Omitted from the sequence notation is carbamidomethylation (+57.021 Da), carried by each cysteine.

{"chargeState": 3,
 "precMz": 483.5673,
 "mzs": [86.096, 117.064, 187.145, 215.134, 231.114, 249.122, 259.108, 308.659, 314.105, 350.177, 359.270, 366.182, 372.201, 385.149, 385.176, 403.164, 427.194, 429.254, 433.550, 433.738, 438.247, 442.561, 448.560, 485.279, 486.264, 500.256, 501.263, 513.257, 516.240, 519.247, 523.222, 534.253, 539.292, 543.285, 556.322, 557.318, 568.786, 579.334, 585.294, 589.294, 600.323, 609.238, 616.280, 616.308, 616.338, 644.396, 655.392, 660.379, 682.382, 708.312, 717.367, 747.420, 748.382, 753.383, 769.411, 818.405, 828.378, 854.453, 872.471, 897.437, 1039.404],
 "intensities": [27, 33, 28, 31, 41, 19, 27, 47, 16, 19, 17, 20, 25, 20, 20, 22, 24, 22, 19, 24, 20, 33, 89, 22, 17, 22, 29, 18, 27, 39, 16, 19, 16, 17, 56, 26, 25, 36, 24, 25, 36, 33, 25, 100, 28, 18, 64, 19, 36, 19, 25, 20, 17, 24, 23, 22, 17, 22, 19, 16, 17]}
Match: EFGSLPTTPSEQR - fairly confident, 90%
Theoretical neutral mass: 1447.6943 Da
Intensity explained: 24%
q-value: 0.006
Annotation: {"519.247": "y4", "616.308": "y5 +P", "308.659": "y5^2", "717.367": "y6 +T", "818.405": "y7 +T", "534.253": "b5", "350.177": "y6-18^2", "897.437": "y8-18", "259.108": "b2-18", "403.164": "b4-18", "516.240": "b5-18", "249.122": "a2", "86.096": "imm. L/I"}

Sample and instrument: Taxon: Homo sapiens. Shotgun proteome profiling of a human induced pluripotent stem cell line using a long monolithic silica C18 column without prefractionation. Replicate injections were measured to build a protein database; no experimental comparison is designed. Digestion enzyme: trypsin. Mass spectrometer used: TripleTOF 5600.